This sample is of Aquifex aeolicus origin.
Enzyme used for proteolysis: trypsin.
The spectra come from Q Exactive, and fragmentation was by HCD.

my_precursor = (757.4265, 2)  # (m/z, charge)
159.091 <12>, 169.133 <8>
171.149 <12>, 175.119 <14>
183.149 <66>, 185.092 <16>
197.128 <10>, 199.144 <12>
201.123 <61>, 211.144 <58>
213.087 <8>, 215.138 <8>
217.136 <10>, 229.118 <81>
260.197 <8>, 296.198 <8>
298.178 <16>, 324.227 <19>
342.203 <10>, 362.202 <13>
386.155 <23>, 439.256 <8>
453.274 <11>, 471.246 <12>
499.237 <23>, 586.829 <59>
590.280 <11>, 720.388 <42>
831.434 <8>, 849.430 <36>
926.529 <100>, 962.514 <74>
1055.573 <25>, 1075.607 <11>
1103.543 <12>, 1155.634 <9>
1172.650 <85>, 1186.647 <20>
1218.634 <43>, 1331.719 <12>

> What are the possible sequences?
DLLPILEGTTVNTK (99%)

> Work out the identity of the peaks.
int. LP-CO: 183.149
a2: 201.123
int. LP: 211.144
b2: 229.118
int. LLP: 324.227
b3: 342.203
y3: 362.202
b4: 439.256
int. PILE: 453.274
y11²⁺: 586.829
y7: 720.388
y8: 849.430
y9: 962.514
y10: 1075.607
y11-NH3: 1155.634
y11: 1172.650

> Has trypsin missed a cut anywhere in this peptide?
Zero.

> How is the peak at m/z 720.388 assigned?
m/z: 720.388 | Ion: y7 | Description: the last 7 residues (GTTVNTK), charge 1+

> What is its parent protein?
ATP-dependent protease ATPase subunit HslU (hslU, O66574), residues 287 to 300.

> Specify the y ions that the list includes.
y3, y7, y8, y9, y10 and y11.